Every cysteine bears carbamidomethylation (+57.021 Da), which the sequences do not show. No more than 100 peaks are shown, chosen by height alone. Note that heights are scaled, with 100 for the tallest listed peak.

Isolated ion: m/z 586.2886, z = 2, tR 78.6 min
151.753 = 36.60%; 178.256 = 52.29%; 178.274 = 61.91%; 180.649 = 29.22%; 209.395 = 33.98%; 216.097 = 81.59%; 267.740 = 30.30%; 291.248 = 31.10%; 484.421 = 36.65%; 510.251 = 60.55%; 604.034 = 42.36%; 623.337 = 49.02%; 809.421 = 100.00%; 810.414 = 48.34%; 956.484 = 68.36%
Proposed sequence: TNFWIGMFR
ID confidence: 99%
Modifications: none; Molecular formula: C56H78N14O12S; Calculated monoisotopic mass: 1170.5644 Da; Mass error: -1.5 ppm; Share of listed intensity explained: 47%; Bonds covered: 4 of 8; Protein's organism: Mus musculus; Observed mass: 1170.563 Da; Stretches of unproven order: T1-N2, G6-R9
Ion assignments: {"809.421": "y(6)+", "216.097": "b(2)+", "956.484": "y(7)+", "510.251": "y(4)+", "623.337": "y(5)+"}

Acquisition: Sampled organism(s): Mus musculus. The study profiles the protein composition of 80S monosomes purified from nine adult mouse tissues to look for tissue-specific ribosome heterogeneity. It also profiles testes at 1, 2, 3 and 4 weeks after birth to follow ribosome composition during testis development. Sample conditions: material: testis; time: adult; extract: 80S ribosome (monosome) proteins. Proteins were proteolysed with trypsin. Run on Orbitrap Fusion Lumos, fragmented with HCD.